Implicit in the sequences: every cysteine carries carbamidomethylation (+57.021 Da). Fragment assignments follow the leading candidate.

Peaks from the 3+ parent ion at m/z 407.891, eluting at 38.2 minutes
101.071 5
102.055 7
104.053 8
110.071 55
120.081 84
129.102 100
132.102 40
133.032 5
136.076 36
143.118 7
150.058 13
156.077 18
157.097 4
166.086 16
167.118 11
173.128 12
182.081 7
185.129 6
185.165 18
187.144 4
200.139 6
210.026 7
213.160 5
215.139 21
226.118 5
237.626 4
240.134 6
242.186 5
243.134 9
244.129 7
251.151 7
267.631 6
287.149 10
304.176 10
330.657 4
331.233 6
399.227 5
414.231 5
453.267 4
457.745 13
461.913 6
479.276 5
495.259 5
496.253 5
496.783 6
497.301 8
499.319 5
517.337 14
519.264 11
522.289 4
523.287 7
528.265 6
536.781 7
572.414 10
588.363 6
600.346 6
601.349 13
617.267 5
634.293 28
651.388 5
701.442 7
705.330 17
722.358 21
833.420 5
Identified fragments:
132.102	y_1
517.337	y_5
588.363	y_6
304.176	b_2
519.264	b_4
634.293	b_5
705.330	b_6
833.420	b_7
495.259	b_9^2
215.139	y_2-H2O
499.319	y_5-H2O
287.149	b_2-NH3
617.267	b_5-NH3
457.745	b_8-H2O^2
536.781	b_10-H2O^2
414.231	internal DAKV
120.081	F immonium
First choice: FRTNDAKVGTL, probability 99%
Mods: none | Backbone bonds with an ion: 7 of 10 | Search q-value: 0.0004 | Source protein: NADH dehydrogenase [ubiquinone] 1 alpha subcomplex subunit 12 (NDUFA12, Q9UI09) | Location: 28-38 | Taxon: Homo sapiens | Stretches of unproven order: F1-R2, T3-N4, V8-G9

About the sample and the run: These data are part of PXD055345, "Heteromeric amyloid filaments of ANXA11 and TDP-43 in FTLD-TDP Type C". Sample source (organism): Homo sapiens. Sarkosyl-insoluble filaments were extracted from cortex of individuals with FTLD-TDP Type C and analysed by chymotryptic peptide mass spectrometry. The aim was to identify the proteins that make up the filaments, including ANXA11 together with TDP-43. Runs are STAGE-tip peptide fractions from two individuals. Recorded for this sample: material: prefrontal cortex, sarkosyl-insoluble filament extract; clinical group: FTLD-TDP type C; extract: sarkosyl-insoluble, chymotrypsin digest; fraction: 3. Digestion enzyme: chymotrypsin. How were the spectra acquired? On Q Exactive Plus, using HCD.